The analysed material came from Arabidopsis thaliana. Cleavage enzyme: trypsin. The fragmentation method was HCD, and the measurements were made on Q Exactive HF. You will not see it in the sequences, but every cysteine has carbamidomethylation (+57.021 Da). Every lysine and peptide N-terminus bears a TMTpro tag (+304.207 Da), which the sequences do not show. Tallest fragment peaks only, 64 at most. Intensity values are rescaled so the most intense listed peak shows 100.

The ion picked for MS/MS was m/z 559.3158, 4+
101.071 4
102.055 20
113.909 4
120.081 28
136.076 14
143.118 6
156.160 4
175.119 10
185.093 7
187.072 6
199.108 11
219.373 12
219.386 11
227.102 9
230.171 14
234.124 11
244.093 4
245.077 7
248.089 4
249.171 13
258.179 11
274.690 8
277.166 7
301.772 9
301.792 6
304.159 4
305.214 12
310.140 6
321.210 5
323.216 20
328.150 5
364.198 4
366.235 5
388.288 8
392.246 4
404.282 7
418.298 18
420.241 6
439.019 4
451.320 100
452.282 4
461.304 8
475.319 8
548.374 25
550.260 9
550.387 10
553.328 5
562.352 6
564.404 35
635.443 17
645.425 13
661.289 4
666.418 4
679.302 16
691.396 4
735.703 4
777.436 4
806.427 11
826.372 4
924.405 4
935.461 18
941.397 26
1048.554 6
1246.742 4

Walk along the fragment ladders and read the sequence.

The uncharged mass of the precursor at m/z 559.3158 (4+) is 2233.234 Da.

y series, C-terminal end first, starting from the mass of water plus a proton (19.018):
y1 451.320: +432.302 = K(+304.21)
y2 548.374: +97.054 = P
y3 645.425: +97.051 = P
From the final y ion to the full peptide (MH+): 1588.82 = a stretch that the mass alone does not identify

b-ion series, N-terminus onward, starting at 1.007 (a proton):
b1 404.282: +403.275 = V with the terminal +304.21
b2 475.319: +71.037 = A
b3 562.352: +87.033 = S
b4 691.396: +129.044 = E
b5 806.427: +115.031 = D
b6 935.461: +129.034 = E
b7 1048.554: +113.093 = L/I

Given the precursor mass, the b ion at 1048.554 and the y ion at 645.425 break bonds that are 541.27 apart: a stretch that the mass alone does not identify

These singly charged ions give only part of the sequence: VASEDEL[541.27]PPK. Read L as L or I.

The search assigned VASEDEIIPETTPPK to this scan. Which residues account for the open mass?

Gap 541.27 -> IPETT (541.275)
The whole peptide comes to 2233.234 Da, against 2233.234 measured.

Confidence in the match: almost certain, 99%
Peak labels: 451.320 is y(1) +K | 548.374 is y(2) +P | 274.690 is y(2)^2 | 645.425 is y(3) +P | 323.216 is y(3)^2 | 404.282 is b(1) +V | 475.319 is b(2) +A | 562.352 is b(3) +S | 691.396 is b(4) +E | 806.427 is b(5) +D | 935.461 is b(6) +E | 1048.554 is b(7) +I | 310.140 is internal PET-H2O | 328.150 is internal PET | 102.055 is E immonium | 305.214 is cleaved tag